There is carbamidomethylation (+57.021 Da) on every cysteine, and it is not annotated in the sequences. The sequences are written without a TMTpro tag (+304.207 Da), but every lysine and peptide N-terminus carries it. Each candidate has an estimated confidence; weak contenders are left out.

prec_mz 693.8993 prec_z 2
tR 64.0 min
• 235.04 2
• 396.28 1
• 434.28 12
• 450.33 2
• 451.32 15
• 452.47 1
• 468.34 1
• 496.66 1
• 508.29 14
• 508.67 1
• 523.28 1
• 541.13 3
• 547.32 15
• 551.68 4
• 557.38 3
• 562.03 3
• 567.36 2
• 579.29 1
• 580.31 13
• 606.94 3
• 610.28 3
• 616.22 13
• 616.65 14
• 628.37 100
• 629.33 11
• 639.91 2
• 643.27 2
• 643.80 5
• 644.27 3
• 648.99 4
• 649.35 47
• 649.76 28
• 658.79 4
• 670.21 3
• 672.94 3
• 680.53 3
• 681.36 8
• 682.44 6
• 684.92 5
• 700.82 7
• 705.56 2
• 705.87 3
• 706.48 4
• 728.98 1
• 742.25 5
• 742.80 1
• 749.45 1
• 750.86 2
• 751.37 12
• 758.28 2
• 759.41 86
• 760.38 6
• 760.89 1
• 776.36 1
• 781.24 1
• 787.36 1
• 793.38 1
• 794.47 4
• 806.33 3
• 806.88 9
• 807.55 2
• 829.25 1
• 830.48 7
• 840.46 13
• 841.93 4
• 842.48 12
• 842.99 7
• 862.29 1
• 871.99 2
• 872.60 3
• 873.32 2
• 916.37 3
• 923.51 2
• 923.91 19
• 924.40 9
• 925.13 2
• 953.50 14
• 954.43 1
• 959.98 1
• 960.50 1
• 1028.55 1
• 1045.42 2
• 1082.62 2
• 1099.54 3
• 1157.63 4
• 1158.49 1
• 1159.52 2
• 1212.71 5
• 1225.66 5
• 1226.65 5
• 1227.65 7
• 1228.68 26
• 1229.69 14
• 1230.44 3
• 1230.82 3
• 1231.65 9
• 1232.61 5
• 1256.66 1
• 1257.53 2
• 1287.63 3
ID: ELPDAPTALR - 99%
Modifications: only the fixed ones
Formula: C55[13C]7H104N14[15N]2O19
Precursor error: +0.1 ppm
Matched intensity: 40%
Bonds covered: 8 of 9
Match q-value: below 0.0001
Species: Streptomyces formicae
Neutral mass: 1385.784 Da
Order not fixed by the main ion series: P6-T7
Explained peaks: 434.28 is b1+; 547.32 is b2+; 557.38 is y5+; 610.28 is y6-H2O+; 628.37 is y6+; 629.33 is y6+ 13C; 644.27 is b3+; 684.92 is precursor-H2O++; 759.41 is b4+; 760.38 is b4+ 13C; 830.48 is b5+; 840.46 is y8+; 953.50 is y9+; 954.43 is y9+ 13C; 1028.55 is b7+; 1099.54 is b8+; 1212.71 is b9+

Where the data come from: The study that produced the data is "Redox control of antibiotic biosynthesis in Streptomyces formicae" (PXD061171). Source organism: Streptomyces formicae. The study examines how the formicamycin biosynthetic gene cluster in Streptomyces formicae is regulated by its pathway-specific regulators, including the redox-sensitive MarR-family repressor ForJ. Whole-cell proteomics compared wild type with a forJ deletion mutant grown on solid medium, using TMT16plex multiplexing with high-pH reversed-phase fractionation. Recorded for this sample: material: whole-cell biomass; medium: SFM agar; time: 5 days growth. The peptides come from proteins digested with trypsin. For these measurements the instrument was Orbitrap Eclipse and fragmentation was done by CID. Fragment masses are of low resolution, good to about 0.5 m/z.